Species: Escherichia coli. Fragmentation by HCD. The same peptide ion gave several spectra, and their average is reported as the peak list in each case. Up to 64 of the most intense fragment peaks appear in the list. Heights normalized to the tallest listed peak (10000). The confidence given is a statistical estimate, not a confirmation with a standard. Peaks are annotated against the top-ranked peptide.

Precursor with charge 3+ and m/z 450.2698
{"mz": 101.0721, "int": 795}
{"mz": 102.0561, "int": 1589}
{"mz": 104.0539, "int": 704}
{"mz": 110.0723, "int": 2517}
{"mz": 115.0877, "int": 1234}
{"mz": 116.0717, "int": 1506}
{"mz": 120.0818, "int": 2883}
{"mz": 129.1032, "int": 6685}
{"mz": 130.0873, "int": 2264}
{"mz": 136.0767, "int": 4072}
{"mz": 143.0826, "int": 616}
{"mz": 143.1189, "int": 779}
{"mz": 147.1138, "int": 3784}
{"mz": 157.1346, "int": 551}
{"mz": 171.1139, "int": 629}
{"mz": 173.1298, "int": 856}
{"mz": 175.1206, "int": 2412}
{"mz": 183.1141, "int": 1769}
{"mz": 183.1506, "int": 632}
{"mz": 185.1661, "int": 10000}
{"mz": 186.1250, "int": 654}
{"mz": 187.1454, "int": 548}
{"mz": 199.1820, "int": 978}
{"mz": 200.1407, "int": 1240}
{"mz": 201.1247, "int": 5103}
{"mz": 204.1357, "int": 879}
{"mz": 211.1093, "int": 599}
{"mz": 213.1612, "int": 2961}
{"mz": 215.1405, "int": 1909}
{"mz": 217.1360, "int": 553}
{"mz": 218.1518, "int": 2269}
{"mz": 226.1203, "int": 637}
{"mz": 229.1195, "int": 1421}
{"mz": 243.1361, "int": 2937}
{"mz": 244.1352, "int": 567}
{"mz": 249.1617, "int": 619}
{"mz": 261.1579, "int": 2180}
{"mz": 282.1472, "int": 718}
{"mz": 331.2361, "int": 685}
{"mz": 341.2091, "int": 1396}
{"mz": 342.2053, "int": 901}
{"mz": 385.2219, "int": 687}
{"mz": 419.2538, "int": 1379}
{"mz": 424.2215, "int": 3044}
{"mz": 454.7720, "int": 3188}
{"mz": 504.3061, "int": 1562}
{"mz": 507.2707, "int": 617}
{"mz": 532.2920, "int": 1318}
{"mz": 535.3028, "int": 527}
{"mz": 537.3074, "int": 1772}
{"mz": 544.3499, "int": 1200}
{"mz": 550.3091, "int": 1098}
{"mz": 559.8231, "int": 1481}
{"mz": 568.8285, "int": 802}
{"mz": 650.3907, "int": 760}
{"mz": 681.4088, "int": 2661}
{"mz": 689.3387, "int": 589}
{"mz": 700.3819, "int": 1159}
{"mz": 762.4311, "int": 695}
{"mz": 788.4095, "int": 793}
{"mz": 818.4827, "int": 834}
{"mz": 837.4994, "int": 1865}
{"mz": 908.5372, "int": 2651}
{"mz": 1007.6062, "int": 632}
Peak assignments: y1 147.11; y2 218.15; y3 331.24; y5 544.35; y6 681.41; y6(2+) 341.21; y8 837.50; y8(2+) 419.25; y9 908.54; y9(2+) 454.77; y10 1007.61; y10(2+) 504.31; y11(2+) 568.83; b2 213.16; b3 342.21; y1-18 129.10; y1-17 130.09; y2-18 200.14; y2-17 201.12; y11-18(2+) 559.82; b7-18 650.39; a2 185.17; VA-28 internal 143.12; VA internal 171.11; EV-18 internal 211.11; LE-28 internal 215.14; EV internal 229.12; LE internal 243.14; E immonium 102.06; H immonium 110.07; LE internal+i 244.14
Top candidate: VLEVAGVHNVLAK
Conf.: 99%
Mods: none | Calculated mass: 1347.7874 Da | Explained intensity: 64% | Backbone bonds with an ion: 9 of 12 | Protein: Small ribosomal subunit protein uS5 (rpsE, P0A7W1) | Location: 114-126 | Species: Escherichia coli | Order not fixed by the main ion series: V1-L2, G6-V7, N9-V10